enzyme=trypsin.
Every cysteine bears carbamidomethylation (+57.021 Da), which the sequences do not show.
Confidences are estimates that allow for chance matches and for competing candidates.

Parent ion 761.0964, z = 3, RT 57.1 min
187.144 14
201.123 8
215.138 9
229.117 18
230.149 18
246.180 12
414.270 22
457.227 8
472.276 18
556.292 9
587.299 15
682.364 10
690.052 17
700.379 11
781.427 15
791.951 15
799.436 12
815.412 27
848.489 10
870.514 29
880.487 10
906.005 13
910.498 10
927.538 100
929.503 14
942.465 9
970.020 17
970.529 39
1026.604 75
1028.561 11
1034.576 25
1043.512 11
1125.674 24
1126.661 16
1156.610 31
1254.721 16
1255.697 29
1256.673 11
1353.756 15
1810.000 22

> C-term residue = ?
K, that is, lysine.

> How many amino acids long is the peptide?
Peptide length = 22 residues.

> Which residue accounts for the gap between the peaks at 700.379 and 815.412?
The residue mass of aspartate (D) is 115.027, which matches the gap of 115.033.

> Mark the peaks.
246.18 y2, 414.27 y4, 870.51 y9, 927.54 y10, 1026.60 y11, 1125.67 y12, 1254.72 y13, 1810.00 y18, 970.02 y19^2, 215.14 b2, 472.28 b4, 587.30 b5, 700.38 b6, 815.41 b7, 1156.61 b10, 910.50 b8-H2O, 187.14 a2, 201.12 internal-DI-CO, 229.12 internal-DI, 230.15 internal-TK, 457.23 internal-DIDI

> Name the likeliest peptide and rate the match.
{"LTKEDIDIVEVVGGGSRVPAVK": "firm"}

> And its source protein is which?
Heat shock protein Hsp88 (SMACR_01721, A0A8S8ZYJ1), residues 328 to 349.

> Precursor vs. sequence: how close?
That is an error of -0.7 ppm, since the calculated m/z is 761.0969.